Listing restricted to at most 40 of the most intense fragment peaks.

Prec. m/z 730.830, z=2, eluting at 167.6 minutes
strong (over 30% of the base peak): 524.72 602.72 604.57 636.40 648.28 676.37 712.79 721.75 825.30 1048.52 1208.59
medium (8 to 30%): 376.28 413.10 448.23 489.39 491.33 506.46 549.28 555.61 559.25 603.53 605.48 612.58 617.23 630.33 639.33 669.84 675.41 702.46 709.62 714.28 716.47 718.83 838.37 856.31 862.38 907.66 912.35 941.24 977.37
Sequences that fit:
  [TMT6plex]-AFTSPEDAC[Carbamidomethyl]SF [confident, 99%]
Elemental formula: C61[13C]4H94N13[15N]O22S | Calculated mass: 1459.6492 Da | Share of listed intensity explained: 31% | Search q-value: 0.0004 | Protein: Trifunctional purine biosynthetic protein adenosine-3 (Gart, A6JLG8) | Measured neutral mass: 1459.645 Da | Cleavage: one end was not made by the enzyme
Annotation: y3 = 413.10; b2 = 448.23; b3 = 549.28; b4 = 636.40; precursor-H2O(2+) = 721.75; y7 = 825.30; b6 = 862.38; y8 = 912.35; b7 = 977.37; b8 = 1048.52; b9 = 1208.59

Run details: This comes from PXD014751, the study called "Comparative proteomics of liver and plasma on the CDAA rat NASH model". Sample from Rattus norvegicus. Experimental condition: strain: Han Wistar (RjHan:WI); time: 12 weeks on diet; diet: CDAA and CSAA animals mixed in one TMT plex. enzyme=trypsin. Acquisition: CID on Orbitrap Fusion Lumos. Fragment tolerance: 0.5 m/z.